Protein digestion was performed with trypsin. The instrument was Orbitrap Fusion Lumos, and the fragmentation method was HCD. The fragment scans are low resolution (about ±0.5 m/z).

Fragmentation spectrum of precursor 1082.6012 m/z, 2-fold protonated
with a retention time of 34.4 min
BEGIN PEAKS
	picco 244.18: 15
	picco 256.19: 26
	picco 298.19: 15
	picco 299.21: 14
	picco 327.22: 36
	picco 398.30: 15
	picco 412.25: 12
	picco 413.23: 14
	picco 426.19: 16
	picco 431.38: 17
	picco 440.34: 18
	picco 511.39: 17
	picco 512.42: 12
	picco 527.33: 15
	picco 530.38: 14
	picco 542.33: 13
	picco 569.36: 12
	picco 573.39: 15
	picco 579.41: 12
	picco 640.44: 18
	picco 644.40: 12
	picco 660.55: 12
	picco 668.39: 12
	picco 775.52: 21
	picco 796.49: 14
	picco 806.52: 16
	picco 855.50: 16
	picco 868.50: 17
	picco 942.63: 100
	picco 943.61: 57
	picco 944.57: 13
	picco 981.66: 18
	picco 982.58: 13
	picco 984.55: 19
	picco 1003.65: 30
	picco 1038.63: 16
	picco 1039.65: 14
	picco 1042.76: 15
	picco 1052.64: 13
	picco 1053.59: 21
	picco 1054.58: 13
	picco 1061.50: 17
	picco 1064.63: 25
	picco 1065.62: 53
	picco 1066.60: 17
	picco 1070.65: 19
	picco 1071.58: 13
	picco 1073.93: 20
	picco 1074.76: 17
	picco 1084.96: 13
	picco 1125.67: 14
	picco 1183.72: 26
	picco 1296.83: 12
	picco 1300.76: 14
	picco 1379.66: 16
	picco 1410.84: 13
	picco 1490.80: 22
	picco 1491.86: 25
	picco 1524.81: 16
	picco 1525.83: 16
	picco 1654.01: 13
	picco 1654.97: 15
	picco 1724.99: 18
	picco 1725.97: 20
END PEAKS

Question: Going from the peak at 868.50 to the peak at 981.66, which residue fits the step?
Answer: Difference 113.16, in line with leucine or isoleucine (L/I) (residue mass 113.08).

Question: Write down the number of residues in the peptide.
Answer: 21 residues in total.

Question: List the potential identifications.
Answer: AIAALAENNLLQPGEEVGVKK
Conf.: almost certain, 99%
Runners-up: nothing close

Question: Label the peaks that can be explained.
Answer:
y9 942.63
y9 iso1 943.61
b4 327.22
y11 1183.72
b3 256.19
y10-NH3 1053.59
parent-H2O(2+) 1073.93
y16 iso1 1725.97
y10 1070.65
y16 1724.99
b7 640.44
b5 440.34
b10 981.66
b6 511.39
y4 431.38
b9 868.50
y14 1524.81
y14 iso1 1525.83
y15 iso1 1654.97
y5 530.38
b10 iso1 982.58
y10-NH3 iso1 1054.58
y13 1410.84
y10 iso1 1071.58
y10-H2O 1052.64
y15 1654.01
y12 1296.83

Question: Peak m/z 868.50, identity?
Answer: m/z 868.50 represents b9, namely the first 9 residues (AIAALAENN), charge 1+.